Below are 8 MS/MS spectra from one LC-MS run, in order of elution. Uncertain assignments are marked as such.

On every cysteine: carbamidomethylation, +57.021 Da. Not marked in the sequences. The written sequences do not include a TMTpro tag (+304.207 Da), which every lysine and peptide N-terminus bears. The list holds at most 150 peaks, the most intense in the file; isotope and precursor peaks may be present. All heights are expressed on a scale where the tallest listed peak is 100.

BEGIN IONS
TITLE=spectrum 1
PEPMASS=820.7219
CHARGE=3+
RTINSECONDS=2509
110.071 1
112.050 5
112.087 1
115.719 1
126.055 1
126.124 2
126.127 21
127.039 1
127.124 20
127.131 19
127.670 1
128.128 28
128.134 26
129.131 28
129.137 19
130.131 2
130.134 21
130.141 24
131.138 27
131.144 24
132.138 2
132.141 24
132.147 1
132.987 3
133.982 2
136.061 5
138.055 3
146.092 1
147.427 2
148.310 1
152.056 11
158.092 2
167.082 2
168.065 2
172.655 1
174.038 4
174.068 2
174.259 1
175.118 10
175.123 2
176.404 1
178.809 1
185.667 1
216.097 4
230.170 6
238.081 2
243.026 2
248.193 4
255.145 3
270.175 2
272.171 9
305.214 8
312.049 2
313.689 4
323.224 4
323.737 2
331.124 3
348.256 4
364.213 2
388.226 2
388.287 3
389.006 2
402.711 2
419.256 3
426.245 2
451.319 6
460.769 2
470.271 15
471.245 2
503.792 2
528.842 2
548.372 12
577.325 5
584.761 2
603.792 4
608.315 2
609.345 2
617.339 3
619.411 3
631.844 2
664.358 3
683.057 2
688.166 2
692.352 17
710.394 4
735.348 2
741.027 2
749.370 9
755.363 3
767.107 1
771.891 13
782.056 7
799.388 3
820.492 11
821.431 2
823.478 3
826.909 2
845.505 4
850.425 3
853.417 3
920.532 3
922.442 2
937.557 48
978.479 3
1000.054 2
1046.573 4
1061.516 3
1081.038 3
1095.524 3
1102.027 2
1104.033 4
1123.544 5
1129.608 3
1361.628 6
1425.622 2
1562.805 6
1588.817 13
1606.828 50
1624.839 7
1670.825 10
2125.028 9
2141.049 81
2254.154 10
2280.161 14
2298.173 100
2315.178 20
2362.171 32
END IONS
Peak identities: {"112.087": "R-17 immonium", "126.124": "reporter ion", "126.127": "reporter ion", "127.124": "reporter ion", "127.131": "reporter ion", "128.128": "reporter ion", "128.134": "reporter ion", "129.131": "reporter ion", "129.137": "reporter ion", "130.131": "reporter ion", "130.134": "reporter ion", "130.141": "reporter ion", "131.138": "reporter ion", "131.144": "reporter ion", "132.138": "reporter ion", "132.141": "reporter ion", "132.147": "reporter ion", "158.092": "y1-17", "175.118": "y1", "255.145": "y2-17", "272.171": "y2", "305.214": "whole tag", "313.689": "y5^2", "331.124": "internal TGN[Deamidated]G", "364.213": "y6^2", "419.256": "b1", "460.769": "y8-17^2", "470.271": "y4", "503.792": "y9-18^2", "577.325": "b3", "609.345": "y5-17", "664.358": "a4", "692.352": "b4", "710.394": "y6-17", "749.370": "b5", "799.388": "parent-64^3", "823.478": "y7-17", "920.532": "y8-17", "937.557": "y8", "1425.622": "b12-98", "1670.825": "y16-98"}
Call: NTGN[Deamidated]GT[Phospho]QSSM[Oxidation]GSPLTRPTPR (90%)
Organism: Mus musculus

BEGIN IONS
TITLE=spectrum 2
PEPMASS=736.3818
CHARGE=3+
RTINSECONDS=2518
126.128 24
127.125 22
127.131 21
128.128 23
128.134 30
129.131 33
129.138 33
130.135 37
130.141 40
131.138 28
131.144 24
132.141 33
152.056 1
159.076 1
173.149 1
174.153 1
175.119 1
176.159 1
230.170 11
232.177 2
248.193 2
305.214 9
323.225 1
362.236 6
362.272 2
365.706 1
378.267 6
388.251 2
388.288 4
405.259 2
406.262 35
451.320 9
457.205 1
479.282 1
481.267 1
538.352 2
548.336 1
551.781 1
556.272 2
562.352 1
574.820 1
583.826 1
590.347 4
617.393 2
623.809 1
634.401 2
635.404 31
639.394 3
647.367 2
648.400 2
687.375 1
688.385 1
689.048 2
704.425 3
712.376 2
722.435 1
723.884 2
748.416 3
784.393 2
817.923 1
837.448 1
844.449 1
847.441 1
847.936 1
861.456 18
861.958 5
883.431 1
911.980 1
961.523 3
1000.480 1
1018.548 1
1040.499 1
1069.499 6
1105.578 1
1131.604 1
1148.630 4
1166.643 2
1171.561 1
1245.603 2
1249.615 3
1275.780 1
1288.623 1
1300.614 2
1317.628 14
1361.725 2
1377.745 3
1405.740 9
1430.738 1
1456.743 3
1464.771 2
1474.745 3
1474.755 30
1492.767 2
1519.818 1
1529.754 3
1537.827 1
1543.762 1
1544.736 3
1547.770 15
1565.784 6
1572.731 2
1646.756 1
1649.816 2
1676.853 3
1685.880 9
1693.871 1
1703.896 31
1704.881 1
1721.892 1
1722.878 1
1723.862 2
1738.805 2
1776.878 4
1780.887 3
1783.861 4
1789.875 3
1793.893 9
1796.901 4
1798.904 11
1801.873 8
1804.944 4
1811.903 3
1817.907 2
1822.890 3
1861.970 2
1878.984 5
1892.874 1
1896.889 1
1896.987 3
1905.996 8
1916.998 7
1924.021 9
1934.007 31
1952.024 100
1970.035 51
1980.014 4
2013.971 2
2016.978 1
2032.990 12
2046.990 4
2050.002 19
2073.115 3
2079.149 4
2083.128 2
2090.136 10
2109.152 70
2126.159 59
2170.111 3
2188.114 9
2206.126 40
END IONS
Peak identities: {"126.128": "reporter ion", "127.125": "reporter ion", "127.131": "reporter ion", "128.128": "reporter ion", "128.134": "reporter ion", "129.131": "reporter ion", "129.138": "reporter ion", "130.135": "reporter ion", "130.141": "reporter ion", "131.138": "reporter ion", "131.144": "reporter ion", "132.141": "reporter ion", "305.214": "whole tag", "378.267": "a1", "406.262": "b1", "451.320": "y1", "457.205": "internal PSGTN", "538.352": "y2", "551.781": "y7^2", "556.272": "internal PSGTNV", "562.352": "a3", "574.820": "y9-98^2", "590.347": "b3", "617.393": "y3-18", "623.809": "y9^2", "635.404": "y3", "647.367": "b4", "704.425": "y4-98", "748.416": "b5", "784.393": "y4-18", "844.449": "b6-18", "961.523": "b7", "1018.548": "b8", "1105.578": "b9", "1148.630": "y9-98", "1377.745": "a12", "1405.740": "b12", "1474.755": "b13-98", "1519.818": "y13-98", "1544.736": "a13", "1572.731": "b13", "1703.896": "y15-98", "1738.805": "b15-18", "1783.861": "y15-18", "1801.873": "y15"}
Call: TPSGTNVGSSGRS[Phospho]PSK (98%)
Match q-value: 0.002 | Organism: Mus musculus

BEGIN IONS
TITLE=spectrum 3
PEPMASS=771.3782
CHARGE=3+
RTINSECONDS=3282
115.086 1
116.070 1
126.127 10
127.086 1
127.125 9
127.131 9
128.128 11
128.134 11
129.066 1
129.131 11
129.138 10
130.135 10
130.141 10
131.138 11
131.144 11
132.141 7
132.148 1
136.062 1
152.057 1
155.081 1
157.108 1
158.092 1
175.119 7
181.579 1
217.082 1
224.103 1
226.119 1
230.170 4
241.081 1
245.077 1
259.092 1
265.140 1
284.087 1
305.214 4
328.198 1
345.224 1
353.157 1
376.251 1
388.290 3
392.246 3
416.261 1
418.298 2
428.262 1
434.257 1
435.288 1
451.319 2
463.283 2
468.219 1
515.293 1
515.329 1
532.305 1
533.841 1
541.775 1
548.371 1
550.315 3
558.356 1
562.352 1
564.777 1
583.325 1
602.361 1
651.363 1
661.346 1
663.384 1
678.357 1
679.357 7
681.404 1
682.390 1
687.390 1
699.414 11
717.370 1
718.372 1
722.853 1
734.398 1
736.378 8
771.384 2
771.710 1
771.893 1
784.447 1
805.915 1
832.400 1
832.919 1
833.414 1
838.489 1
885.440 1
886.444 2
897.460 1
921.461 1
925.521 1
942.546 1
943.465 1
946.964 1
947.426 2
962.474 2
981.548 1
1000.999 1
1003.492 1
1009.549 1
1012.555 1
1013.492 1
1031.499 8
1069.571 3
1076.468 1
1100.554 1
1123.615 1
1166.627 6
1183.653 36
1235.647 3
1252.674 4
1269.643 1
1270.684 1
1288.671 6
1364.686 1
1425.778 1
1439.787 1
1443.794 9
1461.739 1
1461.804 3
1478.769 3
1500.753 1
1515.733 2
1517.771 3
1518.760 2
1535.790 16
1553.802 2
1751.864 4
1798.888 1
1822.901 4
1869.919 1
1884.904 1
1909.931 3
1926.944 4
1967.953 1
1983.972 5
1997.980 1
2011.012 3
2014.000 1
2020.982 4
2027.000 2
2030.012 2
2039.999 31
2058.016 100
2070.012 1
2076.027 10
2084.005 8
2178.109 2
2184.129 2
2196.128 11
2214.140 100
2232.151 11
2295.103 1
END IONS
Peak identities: {"126.127": "reporter ion", "127.125": "reporter ion", "127.131": "reporter ion", "128.128": "reporter ion", "128.134": "reporter ion", "129.131": "reporter ion", "129.138": "reporter ion", "130.135": "reporter ion", "130.141": "reporter ion", "131.138": "reporter ion", "131.144": "reporter ion", "132.141": "reporter ion", "132.148": "reporter ion", "157.108": "y1-18", "158.092": "y1-17", "175.119": "y1", "305.214": "whole tag", "328.198": "y3-17", "345.224": "y3", "392.246": "b1", "416.261": "y4", "428.262": "y8^2", "435.288": "a2", "463.283": "b2", "515.293": "y10^2", "515.329": "y5", "532.305": "b3-18", "550.315": "b3", "583.325": "y12-18^2", "602.361": "y6", "651.363": "a4", "661.346": "b4-18", "679.357": "b4", "681.404": "y7-18", "682.390": "y7-17", "699.414": "y7", "718.372": "b5-18", "736.378": "b5", "832.919": "y17-98^2", "838.489": "y8-17", "925.521": "y9-17", "942.546": "y9", "962.474": "b7", "1012.555": "y10-17", "1031.499": "b8-98", "1069.571": "y11-17", "1166.627": "y12-17", "1183.653": "y12", "1252.674": "y13-98", "1478.769": "y15-98", "1515.733": "b13-98", "1535.790": "y16-98", "1751.864": "y18-98", "1798.888": "b16-98", "1822.901": "y19-98", "1869.919": "b17-98", "1926.944": "b18-98"}
Call: SASEGPES[Phospho]PGSSRPSVAGLR (99%)
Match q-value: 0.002 | Organism: Mus musculus

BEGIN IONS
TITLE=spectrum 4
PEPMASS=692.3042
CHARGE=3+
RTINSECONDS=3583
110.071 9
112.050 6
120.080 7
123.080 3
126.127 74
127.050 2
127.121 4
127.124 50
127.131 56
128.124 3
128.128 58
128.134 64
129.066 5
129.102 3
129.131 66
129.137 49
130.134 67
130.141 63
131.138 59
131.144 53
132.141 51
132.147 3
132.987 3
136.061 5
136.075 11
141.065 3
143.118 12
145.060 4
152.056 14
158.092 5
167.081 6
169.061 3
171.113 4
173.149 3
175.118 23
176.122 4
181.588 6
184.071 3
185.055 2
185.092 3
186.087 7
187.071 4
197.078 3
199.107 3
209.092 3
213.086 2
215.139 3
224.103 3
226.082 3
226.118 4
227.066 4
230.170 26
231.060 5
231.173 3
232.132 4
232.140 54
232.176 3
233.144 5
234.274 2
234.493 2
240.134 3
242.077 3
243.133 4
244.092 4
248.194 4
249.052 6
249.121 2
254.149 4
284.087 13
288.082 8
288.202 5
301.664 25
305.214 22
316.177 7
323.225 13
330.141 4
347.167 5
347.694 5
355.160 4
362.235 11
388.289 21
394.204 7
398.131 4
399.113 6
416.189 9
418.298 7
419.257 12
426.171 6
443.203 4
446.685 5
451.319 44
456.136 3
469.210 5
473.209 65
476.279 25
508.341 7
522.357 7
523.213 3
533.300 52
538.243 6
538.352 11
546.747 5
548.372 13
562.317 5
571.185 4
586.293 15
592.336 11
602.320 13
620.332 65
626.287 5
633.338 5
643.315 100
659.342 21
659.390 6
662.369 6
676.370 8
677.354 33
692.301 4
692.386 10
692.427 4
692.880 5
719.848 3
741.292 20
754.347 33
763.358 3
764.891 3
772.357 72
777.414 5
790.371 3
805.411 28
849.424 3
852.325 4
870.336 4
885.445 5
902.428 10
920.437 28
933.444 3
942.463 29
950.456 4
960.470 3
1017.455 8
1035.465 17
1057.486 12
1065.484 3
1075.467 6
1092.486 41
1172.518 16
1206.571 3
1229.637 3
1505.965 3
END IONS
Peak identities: {"126.127": "reporter ion", "127.050": "internal GS-18", "127.121": "reporter ion", "127.124": "reporter ion", "127.131": "reporter ion", "128.124": "reporter ion", "128.128": "reporter ion", "128.134": "reporter ion", "129.131": "reporter ion", "129.137": "reporter ion", "130.134": "reporter ion", "130.141": "reporter ion", "131.138": "reporter ion", "131.144": "reporter ion", "132.141": "reporter ion", "132.147": "reporter ion", "143.118": "internal GL-28", "145.060": "internal GS", "158.092": "y1-17", "169.061": "internal EG-18", "171.113": "internal GL", "175.118": "y1", "176.122": "y1+i", "186.087": "internal GQ", "187.071": "internal EG", "215.139": "internal LE-28", "231.060": "internal DN[Deamidated]", "232.140": "y2", "233.144": "y2+i", "243.133": "internal LE", "244.092": "internal QD", "288.082": "internal DN[Deamidated]G", "305.214": "whole tag", "330.141": "y3-17", "347.167": "y3", "362.235": "b1", "416.189": "y4-98", "419.257": "b2", "473.209": "y5-98", "476.279": "b3", "533.300": "b4", "571.185": "y5", "586.293": "y6-98", "592.336": "a5", "602.320": "b5-18", "620.332": "b5", "643.315": "y7-98", "659.342": "b6-18", "677.354": "b6", "692.301": "parent^3", "741.292": "y7", "772.357": "y8-98", "777.414": "a7", "805.411": "b7", "852.325": "y8-18", "870.336": "y8", "885.445": "y9-98", "902.428": "b8-18", "920.437": "b8", "942.463": "y10-98", "1017.455": "b9-18", "1035.465": "b9", "1057.486": "y11-98", "1075.467": "b10-17", "1092.486": "b10", "1172.518": "y12-98"}
Call: GGGGSGQDN[Deamidated]GLEGLGS[Phospho]DGR (90%)
Organism: Mus musculus

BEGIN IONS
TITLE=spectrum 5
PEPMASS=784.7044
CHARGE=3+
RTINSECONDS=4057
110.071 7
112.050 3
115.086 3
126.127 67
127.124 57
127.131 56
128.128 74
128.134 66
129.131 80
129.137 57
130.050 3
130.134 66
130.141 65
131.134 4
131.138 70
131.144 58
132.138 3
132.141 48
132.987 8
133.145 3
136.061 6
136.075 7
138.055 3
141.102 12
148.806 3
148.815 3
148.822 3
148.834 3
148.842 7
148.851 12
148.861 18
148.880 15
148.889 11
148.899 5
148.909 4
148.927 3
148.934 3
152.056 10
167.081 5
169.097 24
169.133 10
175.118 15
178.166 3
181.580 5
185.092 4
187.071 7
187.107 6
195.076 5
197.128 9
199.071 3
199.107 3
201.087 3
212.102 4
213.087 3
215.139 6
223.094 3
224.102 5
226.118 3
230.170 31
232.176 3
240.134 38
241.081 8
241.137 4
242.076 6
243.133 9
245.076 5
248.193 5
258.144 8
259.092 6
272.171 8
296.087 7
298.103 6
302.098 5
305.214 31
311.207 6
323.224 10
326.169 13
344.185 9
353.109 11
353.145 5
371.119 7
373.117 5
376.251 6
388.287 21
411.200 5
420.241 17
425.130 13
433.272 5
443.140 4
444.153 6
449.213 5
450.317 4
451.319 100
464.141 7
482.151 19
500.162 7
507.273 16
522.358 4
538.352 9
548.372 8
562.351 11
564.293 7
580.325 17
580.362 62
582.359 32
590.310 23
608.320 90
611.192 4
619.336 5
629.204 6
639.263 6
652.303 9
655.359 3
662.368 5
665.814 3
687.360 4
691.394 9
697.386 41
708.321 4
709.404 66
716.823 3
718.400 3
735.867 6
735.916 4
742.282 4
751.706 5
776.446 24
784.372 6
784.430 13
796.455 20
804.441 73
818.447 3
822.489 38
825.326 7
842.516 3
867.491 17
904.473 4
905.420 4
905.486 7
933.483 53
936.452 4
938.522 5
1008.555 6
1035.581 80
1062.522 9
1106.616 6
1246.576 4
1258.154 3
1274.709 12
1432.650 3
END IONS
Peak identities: {"126.127": "reporter ion", "127.124": "reporter ion", "127.131": "reporter ion", "128.128": "reporter ion", "128.134": "reporter ion", "129.131": "reporter ion", "129.137": "reporter ion", "130.134": "reporter ion", "130.141": "reporter ion", "131.134": "reporter ion", "131.138": "reporter ion", "131.144": "reporter ion", "132.138": "reporter ion", "132.141": "reporter ion", "133.145": "reporter ion", "169.133": "internal PV-28", "187.071": "internal GE", "197.128": "internal PV", "199.107": "internal TP", "215.139": "internal EL-28", "241.081": "internal EE-18", "243.133": "internal EL", "259.092": "internal EE", "302.098": "internal N[Deamidated]GE", "305.214": "whole tag", "326.169": "internal PVE", "420.241": "b1", "451.319": "y1", "507.273": "b2", "562.351": "y2-18", "580.325": "a3", "580.362": "y2", "590.310": "b3-18", "608.320": "b3", "687.360": "b4-18", "691.394": "y3-18", "709.404": "y3", "776.446": "a5", "804.441": "b5", "822.489": "y4", "905.486": "a6", "933.483": "b6", "1008.555": "y6", "1062.522": "b7", "1246.576": "b9-98", "1432.650": "b11-98"}
Call: DSTPVEES[Phospho]N[Deamidated]GELEEK (90%)
Organism: Mus musculus

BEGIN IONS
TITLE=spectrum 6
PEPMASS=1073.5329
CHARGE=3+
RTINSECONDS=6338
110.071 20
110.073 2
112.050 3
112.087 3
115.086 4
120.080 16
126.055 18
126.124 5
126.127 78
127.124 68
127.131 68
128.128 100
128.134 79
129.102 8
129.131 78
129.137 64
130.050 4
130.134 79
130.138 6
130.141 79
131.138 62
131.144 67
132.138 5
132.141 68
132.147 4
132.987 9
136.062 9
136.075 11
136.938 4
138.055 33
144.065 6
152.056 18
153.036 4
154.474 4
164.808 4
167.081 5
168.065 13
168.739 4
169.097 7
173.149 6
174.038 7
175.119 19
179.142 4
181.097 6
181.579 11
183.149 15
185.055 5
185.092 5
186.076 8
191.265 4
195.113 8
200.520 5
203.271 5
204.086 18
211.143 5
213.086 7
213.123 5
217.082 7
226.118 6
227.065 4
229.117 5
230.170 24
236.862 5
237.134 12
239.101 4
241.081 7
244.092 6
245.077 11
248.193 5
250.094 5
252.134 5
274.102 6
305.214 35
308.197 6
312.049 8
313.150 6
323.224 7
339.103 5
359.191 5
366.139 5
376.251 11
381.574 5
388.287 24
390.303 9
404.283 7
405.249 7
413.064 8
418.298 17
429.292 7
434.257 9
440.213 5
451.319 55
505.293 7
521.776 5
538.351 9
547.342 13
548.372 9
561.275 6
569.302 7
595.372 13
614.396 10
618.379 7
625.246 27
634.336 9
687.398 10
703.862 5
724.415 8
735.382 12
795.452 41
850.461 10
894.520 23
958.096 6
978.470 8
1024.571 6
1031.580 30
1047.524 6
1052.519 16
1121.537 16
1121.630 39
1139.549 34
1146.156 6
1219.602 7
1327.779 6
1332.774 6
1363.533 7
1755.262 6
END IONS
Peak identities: {"110.071": "H immonium", "126.124": "reporter ion", "126.127": "reporter ion", "127.124": "reporter ion", "127.131": "reporter ion", "128.128": "reporter ion", "128.134": "reporter ion", "129.131": "reporter ion", "129.137": "reporter ion", "130.134": "reporter ion", "130.138": "reporter ion", "130.141": "reporter ion", "131.138": "reporter ion", "131.144": "reporter ion", "132.138": "reporter ion", "132.141": "reporter ion", "132.147": "reporter ion", "136.075": "Y immonium", "252.134": "internal PPG", "274.102": "internal EGS", "305.214": "whole tag", "390.303": "a1", "418.298": "b1", "451.319": "y1", "538.351": "y2", "547.342": "b2", "595.372": "y3", "618.379": "b3", "625.246": "internal PPGEED", "687.398": "b4-98", "724.415": "y4", "795.452": "y5", "850.461": "b5-98", "894.520": "y6", "1031.580": "y7", "1052.519": "b7-98", "1139.549": "b8-98"}
Call: LEAS[Phospho]YSDSPPGEEDLLVHVAEGSK picked at isotope +1 (70%); else LEASYS[Phospho]DSPPGEEDLLVHVAEGSK picked at isotope +1 (15%); else LEASYSDS[Phospho]PPGEEDLLVHVAEGSK picked at isotope +1 (10%)
Organism: Mus musculus

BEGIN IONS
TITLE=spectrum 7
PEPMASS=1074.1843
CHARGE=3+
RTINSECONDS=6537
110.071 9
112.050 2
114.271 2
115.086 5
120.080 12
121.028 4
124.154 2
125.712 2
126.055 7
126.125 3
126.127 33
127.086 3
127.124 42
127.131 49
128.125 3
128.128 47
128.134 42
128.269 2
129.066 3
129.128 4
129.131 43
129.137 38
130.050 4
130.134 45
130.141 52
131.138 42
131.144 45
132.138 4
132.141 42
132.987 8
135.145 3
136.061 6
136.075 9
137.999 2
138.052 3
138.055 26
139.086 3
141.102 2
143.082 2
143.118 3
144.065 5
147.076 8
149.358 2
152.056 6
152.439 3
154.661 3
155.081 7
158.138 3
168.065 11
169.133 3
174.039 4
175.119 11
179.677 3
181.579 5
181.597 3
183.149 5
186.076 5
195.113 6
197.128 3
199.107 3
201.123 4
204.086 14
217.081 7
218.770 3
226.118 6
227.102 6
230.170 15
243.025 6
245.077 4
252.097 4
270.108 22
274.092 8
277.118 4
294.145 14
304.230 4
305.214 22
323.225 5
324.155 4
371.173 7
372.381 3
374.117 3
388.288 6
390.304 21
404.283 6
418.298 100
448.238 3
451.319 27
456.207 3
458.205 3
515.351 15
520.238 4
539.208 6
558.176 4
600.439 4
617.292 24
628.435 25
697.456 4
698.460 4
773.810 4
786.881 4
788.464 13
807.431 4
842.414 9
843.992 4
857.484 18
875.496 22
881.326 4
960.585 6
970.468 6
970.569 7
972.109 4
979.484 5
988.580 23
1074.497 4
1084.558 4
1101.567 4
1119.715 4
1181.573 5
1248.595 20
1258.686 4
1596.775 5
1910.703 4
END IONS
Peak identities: {"120.080": "F immonium", "126.125": "reporter ion", "126.127": "reporter ion", "127.086": "internal PG-28", "127.124": "reporter ion", "127.131": "reporter ion", "128.125": "reporter ion", "128.128": "reporter ion", "128.134": "reporter ion", "129.066": "y1-18", "129.128": "reporter ion", "129.131": "reporter ion", "129.137": "reporter ion", "130.134": "reporter ion", "130.141": "reporter ion", "131.138": "reporter ion", "131.144": "reporter ion", "132.138": "reporter ion", "132.141": "reporter ion", "135.145": "reporter ion", "147.076": "y1", "155.081": "internal PG", "195.113": "internal PP", "199.107": "internal PE-28", "201.123": "internal SL", "226.118": "internal PQ", "227.102": "internal PE", "270.108": "internal PGD", "277.118": "y2-17", "294.145": "y2", "305.214": "whole tag", "324.155": "internal PPE", "371.173": "internal PLC", "390.304": "a1", "418.298": "b1", "456.207": "internal PQTE", "458.205": "internal PLCS", "515.351": "b2", "520.238": "y4", "539.208": "internal PGDPGD", "600.439": "a3", "617.292": "y5", "628.435": "b3", "788.464": "b4", "842.414": "y7-98", "857.484": "b5-18", "875.496": "b5", "960.585": "a6", "970.468": "y8-98", "970.569": "b6-18", "988.580": "b6"}
Call: LPLCSLPGDPGDGPQTELQRS[Phospho]PPEFQ picked at isotope +1 (75%); else LPLCSLPGDPGDGPQT[Phospho]ELQRSPPEFQ picked at isotope +1 (15%)
Organism: Mus musculus

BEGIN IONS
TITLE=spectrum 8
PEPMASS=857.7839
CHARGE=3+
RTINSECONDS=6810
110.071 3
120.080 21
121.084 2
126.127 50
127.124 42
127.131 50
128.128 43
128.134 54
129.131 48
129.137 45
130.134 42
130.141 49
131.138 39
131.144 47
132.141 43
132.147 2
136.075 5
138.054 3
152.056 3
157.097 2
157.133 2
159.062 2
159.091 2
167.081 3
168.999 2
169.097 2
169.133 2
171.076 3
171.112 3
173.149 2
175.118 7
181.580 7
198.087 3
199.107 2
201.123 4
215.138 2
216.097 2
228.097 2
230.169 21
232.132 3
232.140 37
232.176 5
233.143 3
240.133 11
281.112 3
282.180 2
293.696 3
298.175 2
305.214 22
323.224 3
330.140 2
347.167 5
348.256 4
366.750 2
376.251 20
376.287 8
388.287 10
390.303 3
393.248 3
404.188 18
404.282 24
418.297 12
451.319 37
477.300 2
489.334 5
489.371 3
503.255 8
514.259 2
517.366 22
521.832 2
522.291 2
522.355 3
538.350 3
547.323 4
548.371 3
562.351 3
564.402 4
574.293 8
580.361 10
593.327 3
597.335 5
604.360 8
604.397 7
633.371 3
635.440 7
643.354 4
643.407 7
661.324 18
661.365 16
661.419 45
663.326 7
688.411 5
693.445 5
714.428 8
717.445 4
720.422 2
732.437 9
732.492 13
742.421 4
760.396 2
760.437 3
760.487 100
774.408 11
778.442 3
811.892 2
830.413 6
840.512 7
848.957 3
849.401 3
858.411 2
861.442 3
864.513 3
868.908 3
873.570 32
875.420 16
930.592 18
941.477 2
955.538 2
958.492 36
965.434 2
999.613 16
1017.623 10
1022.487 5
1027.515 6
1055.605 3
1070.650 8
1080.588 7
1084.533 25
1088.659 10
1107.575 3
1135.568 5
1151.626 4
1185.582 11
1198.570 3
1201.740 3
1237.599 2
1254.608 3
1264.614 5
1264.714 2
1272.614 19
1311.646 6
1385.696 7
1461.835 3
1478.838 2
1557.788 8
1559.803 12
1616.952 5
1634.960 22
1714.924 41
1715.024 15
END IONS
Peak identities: {"126.127": "reporter ion", "127.124": "reporter ion", "127.131": "reporter ion", "128.128": "reporter ion", "128.134": "reporter ion", "129.131": "reporter ion", "129.137": "reporter ion", "130.134": "reporter ion", "130.141": "reporter ion", "131.138": "reporter ion", "131.144": "reporter ion", "132.141": "reporter ion", "132.147": "reporter ion", "157.097": "internal GV", "171.112": "internal LG", "175.118": "y1", "198.087": "internal GSA-18", "201.123": "internal SL", "216.097": "internal GSA", "232.140": "y2", "233.143": "y2+i", "298.175": "internal PSL", "305.214": "whole tag", "330.140": "y3-17", "347.167": "y3", "390.303": "a1", "404.188": "y4", "418.297": "b1", "489.371": "a2", "503.255": "y5", "514.259": "y11-18^2", "517.366": "b2", "574.293": "y6", "604.397": "b3", "643.407": "b4-18", "661.324": "y7", "661.419": "b4", "732.492": "a5", "760.487": "b5", "774.408": "y8", "861.442": "y9", "873.570": "b6", "930.592": "b7", "958.492": "y10", "999.613": "b8-18", "1017.623": "b8", "1027.515": "y11-18", "1070.650": "b9-18", "1084.533": "y12-18", "1088.659": "b9", "1185.582": "y13-18", "1201.740": "b10", "1272.614": "y14-98", "1385.696": "y15-98"}
Call: LVSGVLGSALS[Phospho]TGSPSLSAVGN[Deamidated]GR (90%)
Organism: Mus musculus

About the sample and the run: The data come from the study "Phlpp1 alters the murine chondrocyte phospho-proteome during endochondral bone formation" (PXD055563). The analysed material came from Mus musculus. The sample: material: chondrocytes; extract: phosphopeptide enriched (Fe-NTA); fraction: 12. Proteolytic enzyme: trypsin. Analysis was carried out on Orbitrap Fusion Lumos.